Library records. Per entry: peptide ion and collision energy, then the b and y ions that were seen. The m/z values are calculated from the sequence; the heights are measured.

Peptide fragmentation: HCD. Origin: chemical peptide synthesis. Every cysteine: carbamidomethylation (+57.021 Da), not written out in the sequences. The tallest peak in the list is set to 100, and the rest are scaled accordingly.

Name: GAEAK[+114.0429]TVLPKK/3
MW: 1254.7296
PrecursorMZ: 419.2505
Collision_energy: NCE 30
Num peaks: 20
129.066 33 b2
147.113 14 y1
186.634 4 y3++
243.176 4 y4++
258.108 9 b3
275.208 13 y2
292.710 1 y5++
329.146 3 b4
372.261 100 y3
464.303 11 y7++
485.345 41 y4
499.821 17 y8++
564.343 8 y9++
571.283 4 b5
584.413 11 y5
599.861 2 y10++
672.331 7 b6
685.461 30 y6
771.400 6 b7
927.599 3 y7

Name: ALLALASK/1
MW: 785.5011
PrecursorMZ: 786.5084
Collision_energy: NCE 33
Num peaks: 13
147.113 6 y1
185.128 28 b2
234.145 19 y2
298.213 69 b3
305.182 35 y3
369.250 100 b4
418.266 30 y4
482.334 29 b5
489.303 26 y5
553.371 14 b6
602.387 17 y6
640.403 4 b7
715.471 2 y7

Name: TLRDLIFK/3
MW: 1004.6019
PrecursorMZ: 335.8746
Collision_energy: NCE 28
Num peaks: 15
147.113 91 y1
204.136 3 y3++
215.139 5 b2
243.637 16 b4++
294.181 100 y2
300.179 3 b5++
371.240 4 b3
396.242 36 y6++
407.265 18 y3
452.784 78 y7++
486.267 60 b4
520.349 4 y4
599.351 49 b5
635.376 3 y5
712.435 7 b6

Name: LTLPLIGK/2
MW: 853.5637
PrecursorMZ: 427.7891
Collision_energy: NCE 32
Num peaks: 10
147.113 10 y1
204.134 27 y2
215.139 29 b2
264.181 17 y5++
317.218 42 y3
425.276 8 b4
430.302 10 y4
527.355 100 y5
640.439 42 y6
741.487 23 y7

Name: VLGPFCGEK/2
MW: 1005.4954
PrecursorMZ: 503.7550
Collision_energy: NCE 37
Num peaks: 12
147.113 13 y1
213.160 29 b2
270.181 4 b3
276.155 4 y2
333.177 23 y3
369.168 32 y6++
397.679 6 y7++
493.208 63 y4
640.276 31 y5
737.329 26 y6
794.350 100 y7
907.434 14 y8

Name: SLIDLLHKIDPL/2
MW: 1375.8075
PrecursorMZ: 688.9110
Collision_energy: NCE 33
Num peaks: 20
132.102 2 y1
201.123 76 b2
229.155 100 y2
314.207 11 b3
344.182 17 y3
429.234 25 b4
532.311 10 y9++
542.318 10 b5
574.837 9 b10++
585.361 13 y5
588.853 11 y10++
623.364 3 b11++
655.403 4 b6
722.420 19 y6
792.461 8 b7
920.556 9 b8
1033.641 6 b9
1063.615 10 y9
1148.667 21 b10
1176.699 4 y10

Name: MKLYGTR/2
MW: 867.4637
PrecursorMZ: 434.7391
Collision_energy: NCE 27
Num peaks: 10
175.119 4 y1
260.143 15 b2
276.167 2 y2
333.188 9 y3
369.219 23 y6++
373.227 11 b3
496.251 39 y4
536.290 1 b4
609.336 100 y5
737.430 17 y6